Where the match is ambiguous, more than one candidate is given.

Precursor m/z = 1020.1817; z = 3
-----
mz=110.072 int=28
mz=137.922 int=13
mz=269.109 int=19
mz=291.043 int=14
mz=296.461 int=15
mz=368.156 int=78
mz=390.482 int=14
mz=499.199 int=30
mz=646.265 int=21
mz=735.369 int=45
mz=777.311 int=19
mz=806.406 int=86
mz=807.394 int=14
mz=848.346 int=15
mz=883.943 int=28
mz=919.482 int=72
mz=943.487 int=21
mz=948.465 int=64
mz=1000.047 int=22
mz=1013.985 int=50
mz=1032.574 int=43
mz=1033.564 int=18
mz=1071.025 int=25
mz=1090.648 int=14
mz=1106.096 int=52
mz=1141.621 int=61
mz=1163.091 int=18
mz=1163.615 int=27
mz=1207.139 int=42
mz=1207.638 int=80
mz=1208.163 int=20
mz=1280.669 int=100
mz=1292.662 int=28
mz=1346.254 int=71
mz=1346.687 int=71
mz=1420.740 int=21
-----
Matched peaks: none
Potential peptides: unknown
Precursor neutral mass: 3057.523 Da

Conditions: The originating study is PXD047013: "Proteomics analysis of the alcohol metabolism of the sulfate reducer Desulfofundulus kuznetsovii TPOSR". This sample is of Desulfofundulus sp. TPOSR origin. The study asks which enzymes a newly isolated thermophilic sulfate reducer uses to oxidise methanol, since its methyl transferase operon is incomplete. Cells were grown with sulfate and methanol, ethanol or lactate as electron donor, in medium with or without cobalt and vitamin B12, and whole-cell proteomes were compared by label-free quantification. Sample details: strain: TPOSR (DSM 110707); genome: GCF_011393055.1; material: cells; treatment: lactate (20 mM) as electron donor; time: mid-exponential phase. Digestion enzyme: trypsin. Mass spectrometer: Orbitrap Exploris 480. Fragmentation method: HCD.